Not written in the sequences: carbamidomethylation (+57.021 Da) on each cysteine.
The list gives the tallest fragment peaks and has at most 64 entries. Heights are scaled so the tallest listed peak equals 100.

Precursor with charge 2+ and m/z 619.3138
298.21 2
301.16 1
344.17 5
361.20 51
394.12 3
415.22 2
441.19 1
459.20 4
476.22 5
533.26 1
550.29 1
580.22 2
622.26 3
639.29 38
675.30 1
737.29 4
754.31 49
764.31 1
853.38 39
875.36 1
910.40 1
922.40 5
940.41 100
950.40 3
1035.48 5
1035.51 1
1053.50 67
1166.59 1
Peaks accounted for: 361.20 -> y_2 +WR; 476.22 -> y_3 +D; 639.29 -> y_4 +Y; 754.31 -> y_5 +D; 853.38 -> y_6 +V; 940.41 -> y_7 +S; 1053.50 -> y_8 +L; 1166.59 -> y_9 +I; 298.21 -> b_3 +AIL; 344.17 -> y_2-NH3; 459.20 -> y_3-NH3; 622.26 -> y_4-NH3; 737.29 -> y_5-NH3; 922.40 -> y_7-H2O; 1035.48 -> y_8-H2O; 394.12 -> internal DYD; 415.22 -> internal LSVD
Peptide matches:
  AILSVDYDWR (0.99)
Chemical formula: C57H84N14O17; Explained intensity: 96%; Cleavages seen: 8 of 9; Residues whose order the peaks leave open: W9-R10

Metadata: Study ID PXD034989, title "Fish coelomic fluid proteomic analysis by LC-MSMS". The enzyme used for digestion was trypsin. Acquired on timsTOF Pro.